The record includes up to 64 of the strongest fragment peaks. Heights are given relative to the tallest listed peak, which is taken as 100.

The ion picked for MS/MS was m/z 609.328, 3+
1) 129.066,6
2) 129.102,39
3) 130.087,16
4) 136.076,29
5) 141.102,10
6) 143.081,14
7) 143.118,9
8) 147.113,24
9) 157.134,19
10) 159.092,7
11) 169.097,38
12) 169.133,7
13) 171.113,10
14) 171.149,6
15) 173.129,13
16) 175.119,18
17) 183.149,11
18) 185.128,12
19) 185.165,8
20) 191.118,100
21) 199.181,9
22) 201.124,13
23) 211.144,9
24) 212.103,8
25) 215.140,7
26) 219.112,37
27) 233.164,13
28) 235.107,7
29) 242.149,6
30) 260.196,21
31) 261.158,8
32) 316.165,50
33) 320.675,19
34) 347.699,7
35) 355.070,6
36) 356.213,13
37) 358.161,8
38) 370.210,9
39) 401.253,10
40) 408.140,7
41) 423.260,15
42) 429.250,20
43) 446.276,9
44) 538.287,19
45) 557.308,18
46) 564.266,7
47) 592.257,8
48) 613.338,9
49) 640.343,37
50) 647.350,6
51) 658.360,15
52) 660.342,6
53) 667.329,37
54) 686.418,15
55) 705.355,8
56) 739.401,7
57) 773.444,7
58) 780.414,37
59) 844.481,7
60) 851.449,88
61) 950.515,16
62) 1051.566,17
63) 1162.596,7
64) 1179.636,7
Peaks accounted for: y1 +K at 147.113; y2 +L at 260.196; y3 +Y at 423.260; y4 +D at 538.287; y5 +E at 667.329; y6 +L at 780.414; y7 +A at 851.449; y8 +V at 950.515; y9 +T at 1051.566; b2 +AF at 219.112; b3 +P at 316.165; b6 +AFL at 647.350; y1-H2O at 129.102; y1-NH3 at 130.087; y10-NH3 at 1162.596; a2 at 191.118; int PA-CO at 141.102; int VA-CO at 143.118; int AL-CO at 157.134; int PA at 169.097; int VA at 171.113; int TV-CO at 173.129; int AL at 185.128; int TV at 201.124; int FL-CO at 233.164; int LQ at 242.149; int FL at 261.158; int LED at 358.161; int EDY at 408.140; int PAFL at 429.250; int PAFLQ at 557.308; int PAFLQT at 658.360; immonium Y at 136.076
Candidate sequences: {"AFPAFLQTVALEDYLK": "secure"}
PTMs: none
Elemental formula: C88H132N18O24
Calculated monoisotopic mass: 1824.9662 Da
Source protein: NADH dehydrogenase (ubiquinone) complex I, assembly factor 6 (NDUFAF6, A7YVD7)
Protein's organism: Bos taurus

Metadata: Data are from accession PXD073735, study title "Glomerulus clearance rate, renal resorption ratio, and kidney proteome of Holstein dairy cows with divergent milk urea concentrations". Sample origin: Bos taurus. Recorded for this sample: strain: German Holstein; material: kidney cortex and medulla; medium: total mixed ration, 15% crude protein. The proteins had been digested by trypsin. Acquisition instrument: Q Exactive HF.